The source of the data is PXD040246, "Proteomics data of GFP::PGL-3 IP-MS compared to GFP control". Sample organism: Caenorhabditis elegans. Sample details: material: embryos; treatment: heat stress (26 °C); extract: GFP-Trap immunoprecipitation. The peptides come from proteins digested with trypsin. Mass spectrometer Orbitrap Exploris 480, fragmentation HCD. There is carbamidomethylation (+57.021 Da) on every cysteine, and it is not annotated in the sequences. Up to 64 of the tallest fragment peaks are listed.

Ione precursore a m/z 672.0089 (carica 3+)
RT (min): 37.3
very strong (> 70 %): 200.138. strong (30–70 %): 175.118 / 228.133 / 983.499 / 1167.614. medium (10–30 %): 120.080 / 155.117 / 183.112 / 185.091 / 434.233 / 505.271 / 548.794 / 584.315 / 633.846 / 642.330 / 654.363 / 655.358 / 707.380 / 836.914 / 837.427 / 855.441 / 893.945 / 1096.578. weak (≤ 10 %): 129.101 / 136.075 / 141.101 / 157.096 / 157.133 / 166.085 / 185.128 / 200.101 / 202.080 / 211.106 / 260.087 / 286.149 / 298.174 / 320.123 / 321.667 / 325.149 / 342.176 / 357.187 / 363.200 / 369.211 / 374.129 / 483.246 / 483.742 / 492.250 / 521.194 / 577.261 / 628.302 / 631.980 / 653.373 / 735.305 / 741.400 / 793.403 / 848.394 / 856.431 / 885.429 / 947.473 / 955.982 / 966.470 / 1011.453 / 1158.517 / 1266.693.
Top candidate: NLNSGDFVAIQNVHAASTR (prob. 99%)
Modifications: none
Precursor error: +1.0 ppm
Share of listed intensity explained: 74%
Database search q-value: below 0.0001
Order not shown by the fragments: N1-L2, G5-D6, S17-T18
Peaks accounted for:
ion	m/z
y1	175.118
y3	363.200
y4	434.233
y5	505.271
y6	642.330
y6 2+	321.667
y7	741.400
y8	855.441
y9	983.499
y9 2+	492.250
y10	1096.578
y10 2+	548.794
y11	1167.614
y11 2+	584.315
y12	1266.693
y12 2+	633.846
y13 2+	707.380
y15 2+	793.403
y16 2+	836.914
y17 2+	893.945
b2	228.133
b3	342.176
y8-H2O	837.427
y9-NH3	966.470
y9-H2O 2+	483.246
y9-NH3 2+	483.742
y17-NH3 2+	885.429
b2-NH3	211.106
b3-NH3	325.149
a2	200.138
internal AI-CO	157.133
internal AI	185.128
internal NS	202.080
internal SGD	260.087
internal GDF	320.123
internal NSGD	374.129
imm. F	120.080